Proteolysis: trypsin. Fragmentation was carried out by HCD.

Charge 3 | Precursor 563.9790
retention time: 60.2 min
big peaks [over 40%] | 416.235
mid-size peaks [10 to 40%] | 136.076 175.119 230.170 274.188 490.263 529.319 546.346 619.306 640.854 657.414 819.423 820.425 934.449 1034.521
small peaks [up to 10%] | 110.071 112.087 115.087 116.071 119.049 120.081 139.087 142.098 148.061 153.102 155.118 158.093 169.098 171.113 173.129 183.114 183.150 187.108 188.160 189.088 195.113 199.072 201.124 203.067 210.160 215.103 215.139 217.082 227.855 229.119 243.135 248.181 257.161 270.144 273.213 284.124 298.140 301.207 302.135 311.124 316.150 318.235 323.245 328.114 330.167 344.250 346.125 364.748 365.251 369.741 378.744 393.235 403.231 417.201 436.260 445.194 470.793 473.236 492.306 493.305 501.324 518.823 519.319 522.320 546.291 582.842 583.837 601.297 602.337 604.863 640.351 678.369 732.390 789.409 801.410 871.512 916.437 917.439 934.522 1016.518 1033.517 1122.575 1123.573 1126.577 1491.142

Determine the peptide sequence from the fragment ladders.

The precursor appears at m/z 563.9790 with charge 3+; its neutral mass is 1688.915 Da.

y ions: C-terminus first, starting mass water plus a proton (19.018):
y1 175.119: +156.101 = R
y2 274.188: +99.069 = V
y3 403.231: +129.043 = E
y4 490.263: +87.032 = S
y5 619.306: +129.043 = E
y6 732.390: +113.084 = L/I
y7 819.423: +87.033 = S
y8 934.449: +115.026 = D
y9 1033.517: +99.068 = V
Remaining mass between the last y ion and MH+: 656.41 = an unassigned stretch

b ions read from the N-terminal end; the starting point is a proton (1.007):
b? 657.414: +656.407 = an unassigned stretch
b? 871.512: +214.098 = maybe D + V; order not shown

These singly charged ions give only part of the sequence: <gap 656.407>VDSLESEVR. L stands for leucine or isoleucine, which have the same mass.

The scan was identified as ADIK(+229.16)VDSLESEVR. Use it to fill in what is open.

656.407: ADIK(+229.16), 656.406 by calculation
Its calculated mass is 1688.915 Da, and the precursor gives 1688.915.

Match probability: 99%
Identified fragments: 175.12 is y1 | 274.19 is y2 | 403.23 is y3 | 490.26 is y4 | 619.31 is y5 | 732.39 is y6 | 819.42 is y7 | 934.45 is y8 | 1033.52 is y9 | 657.41 is b4 | 378.74 is b5++ | 871.51 is b6 | 436.26 is b6++ | 158.09 is y1-NH3 | 257.16 is y2-NH3 | 473.24 is y4-NH3 | 601.30 is y5-H2O | 801.41 is y7-H2O | 916.44 is y8-H2O | 369.74 is b5-H2O++ | 284.12 is internal VDS-H2O | 298.14 is internal DSL-H2O | 302.14 is internal VDS | 316.15 is internal DSL | 328.11 is internal ESE-H2O | 330.17 is internal SLE | 346.13 is internal ESE | 417.20 is internal SLES | 445.19 is internal DSLE | 112.09 is imm R-NH3 | 230.17 is intact tag